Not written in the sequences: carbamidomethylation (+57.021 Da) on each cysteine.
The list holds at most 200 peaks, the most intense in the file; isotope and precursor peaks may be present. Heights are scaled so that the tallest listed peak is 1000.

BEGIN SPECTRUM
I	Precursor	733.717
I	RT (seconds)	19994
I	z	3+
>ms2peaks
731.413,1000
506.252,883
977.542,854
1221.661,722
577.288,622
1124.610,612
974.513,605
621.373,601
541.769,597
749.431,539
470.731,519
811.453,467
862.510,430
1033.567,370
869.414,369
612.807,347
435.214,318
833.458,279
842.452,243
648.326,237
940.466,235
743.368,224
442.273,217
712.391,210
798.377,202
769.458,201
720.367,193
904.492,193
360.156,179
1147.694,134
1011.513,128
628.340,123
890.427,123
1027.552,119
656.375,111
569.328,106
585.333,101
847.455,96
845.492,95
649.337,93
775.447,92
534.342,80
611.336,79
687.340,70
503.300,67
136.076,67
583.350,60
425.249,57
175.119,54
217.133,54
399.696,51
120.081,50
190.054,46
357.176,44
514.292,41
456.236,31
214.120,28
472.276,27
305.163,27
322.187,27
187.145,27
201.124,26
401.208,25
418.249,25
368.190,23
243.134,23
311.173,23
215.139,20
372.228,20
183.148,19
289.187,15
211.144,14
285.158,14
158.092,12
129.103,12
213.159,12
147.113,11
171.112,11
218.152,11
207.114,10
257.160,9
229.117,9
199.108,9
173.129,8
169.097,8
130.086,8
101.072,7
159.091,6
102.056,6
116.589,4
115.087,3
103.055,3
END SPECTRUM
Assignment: VPGM(+15.99)SPAAAAAAAAAAALAAAAM(+15.99)AAK, 0.85; or anything else, 0.15
Modifications: oxidation on M4 and oxidation on M23 | Bond coverage: 11 of 25 | Species: Toxoplasma gondii | Measured neutral mass: 2198.129 Da
Marked peaks: 129.103 [y1-H2O], 130.086 [y1-NH3], 147.113 [y1], 201.124 [y2-NH3], 218.152 [y2], 289.187 [y3], 372.228 [y4-CH4SO], 649.337 [y7], 656.375 [y8-CH4SO], 720.367 [y8], 769.458 [y9-CH4SO], 798.377 [b9], 833.458 [y9], 869.414 [b10], 904.492 [y10], 940.466 [b11], 1011.513 [b12]

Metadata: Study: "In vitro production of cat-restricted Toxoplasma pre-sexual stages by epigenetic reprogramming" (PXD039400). Species in the dataset: Homo sapiens and Toxoplasma gondii RH. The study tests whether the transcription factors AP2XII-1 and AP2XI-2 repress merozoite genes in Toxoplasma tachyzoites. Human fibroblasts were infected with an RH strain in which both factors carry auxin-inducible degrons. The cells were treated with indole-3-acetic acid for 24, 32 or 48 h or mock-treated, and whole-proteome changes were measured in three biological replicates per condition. The protein sample was treated with trypsin for digestion. Run on Q Exactive HF.